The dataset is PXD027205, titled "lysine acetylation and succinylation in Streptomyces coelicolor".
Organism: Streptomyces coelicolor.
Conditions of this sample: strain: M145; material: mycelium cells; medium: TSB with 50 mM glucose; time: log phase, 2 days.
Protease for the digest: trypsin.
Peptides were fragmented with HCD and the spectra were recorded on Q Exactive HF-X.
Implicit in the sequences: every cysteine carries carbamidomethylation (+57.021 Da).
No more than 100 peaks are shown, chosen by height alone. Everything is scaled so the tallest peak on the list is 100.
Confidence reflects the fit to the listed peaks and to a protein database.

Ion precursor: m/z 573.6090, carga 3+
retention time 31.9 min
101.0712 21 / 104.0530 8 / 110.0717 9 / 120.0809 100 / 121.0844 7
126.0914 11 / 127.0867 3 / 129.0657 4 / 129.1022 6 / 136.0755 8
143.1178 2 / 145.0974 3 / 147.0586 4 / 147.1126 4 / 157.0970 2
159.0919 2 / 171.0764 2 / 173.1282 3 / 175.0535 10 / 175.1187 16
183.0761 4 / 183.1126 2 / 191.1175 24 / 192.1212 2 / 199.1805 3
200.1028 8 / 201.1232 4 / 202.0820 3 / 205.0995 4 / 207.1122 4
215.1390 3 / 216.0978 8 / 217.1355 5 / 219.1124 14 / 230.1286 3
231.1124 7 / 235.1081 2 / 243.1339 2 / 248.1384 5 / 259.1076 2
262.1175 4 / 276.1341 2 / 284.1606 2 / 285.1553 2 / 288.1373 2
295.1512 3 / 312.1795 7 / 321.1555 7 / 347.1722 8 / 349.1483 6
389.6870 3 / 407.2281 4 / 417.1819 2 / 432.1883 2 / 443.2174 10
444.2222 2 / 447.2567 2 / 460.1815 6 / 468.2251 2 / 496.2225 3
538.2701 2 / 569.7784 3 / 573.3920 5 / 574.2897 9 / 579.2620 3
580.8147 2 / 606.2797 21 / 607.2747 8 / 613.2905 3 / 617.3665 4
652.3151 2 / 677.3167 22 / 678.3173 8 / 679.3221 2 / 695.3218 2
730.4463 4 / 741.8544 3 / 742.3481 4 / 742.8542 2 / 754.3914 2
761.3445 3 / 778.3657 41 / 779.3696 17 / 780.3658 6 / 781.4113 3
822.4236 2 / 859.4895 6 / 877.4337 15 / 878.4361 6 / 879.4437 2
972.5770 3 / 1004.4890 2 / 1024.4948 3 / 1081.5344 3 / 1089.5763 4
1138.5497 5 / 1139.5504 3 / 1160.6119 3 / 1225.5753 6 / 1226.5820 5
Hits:
* FAQFSGGFVTAYMHR - 99%
Chemical formula: C80H111N21O20S; Monoisotopic mass: 1717.8035 Da; Error: +1.0 ppm; Explained intensity: 71%; Bond coverage: 13 of 14; Protein: Elongation factor Ts (tsf, O31213); Taxon: Streptomyces coelicolor; Order not fixed by the main ion series: F1-A2
Annotation: 101.0712: Q immonium | 104.0530: M immonium | 110.0717: H immonium | 120.0809: F immonium | 121.0844: F immonium isotope | 136.0755: Y immonium | 173.1282: int(VT-CO) | 175.1187: y1 | 183.1126: int(VT-H2O) | 191.1175: a2 | 192.1212: a2 isotope | 200.1028: int(AQ) | 201.1232: int(VT) | 202.0820: int(SGG) | 207.1122: int(FS-CO) | 219.1124: b2 | 235.1081: int(FS) | 248.1384: int(QF-CO) | 262.1175: int(GGF) | 276.1341: int(QF) | 295.1512: y2-NH3 | 312.1795: y2 | 347.1722: b3 | 349.1483: int(FSGG) | 389.6870: y6^2 | 443.2174: y3 | 444.2222: y3 isotope | 569.7784: y10^2 | 606.2797: y4 | 613.2905: y11^2 | 677.3167: y5 | 678.3173: y5 isotope | 679.3221: y5 2nd isotope | 695.3218: b7 | 741.8544: y13-H2O^2 | 742.3481: y13-NH3^2 | 742.8542: y13-NH3^2 isotope | 761.3445: y6-NH3 | 778.3657: y6 | 779.3696: y6 isotope | 780.3658: y6 2nd isotope | 877.4337: y7 | 878.4361: y7 isotope | 879.4437: y7 2nd isotope | 1024.4948: y8 | 1081.5344: y9 | 1138.5497: y10 | 1139.5504: y10 isotope | 1225.5753: y11 | 1226.5820: y11 isotope